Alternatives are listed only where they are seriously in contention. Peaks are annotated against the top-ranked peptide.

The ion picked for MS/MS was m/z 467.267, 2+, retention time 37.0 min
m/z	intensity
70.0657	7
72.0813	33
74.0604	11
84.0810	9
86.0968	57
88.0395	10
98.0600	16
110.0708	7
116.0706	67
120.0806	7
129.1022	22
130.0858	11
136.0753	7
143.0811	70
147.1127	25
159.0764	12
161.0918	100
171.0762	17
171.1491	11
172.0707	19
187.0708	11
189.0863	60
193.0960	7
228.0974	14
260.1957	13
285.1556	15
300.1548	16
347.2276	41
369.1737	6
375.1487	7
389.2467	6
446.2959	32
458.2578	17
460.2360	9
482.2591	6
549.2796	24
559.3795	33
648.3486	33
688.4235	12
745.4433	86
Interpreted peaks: 147.1127: y1 | 260.1957: y2 | 347.2276: y3 | 446.2959: y4 | 559.3795: y5 | 688.4235: y6 | 745.4433: y7 | 189.0863: b2 | 375.1487: b4 | 129.1022: y1-H2O | 130.0858: y1-NH3 | 171.0762: b2-H2O | 228.0974: b3-H2O | 161.0918: a2 | 458.2578: precursor-H2O++ | 159.0764: internal-TG | 187.0708: internal-GE | 300.1548: internal-GEI | 72.0813: imm. V | 74.0604: imm. T | 84.0810: imm. K-NH3 | 86.0968: imm. L/I
Top hit: STGEIVSLK
Probability correct: 99%
Bonds covered: 7 of 8
Stretches of unproven order: S1-T2

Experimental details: The sample comes from Nasonia vitripennis. Digested with trypsin. Data acquired on Q Exactive HF.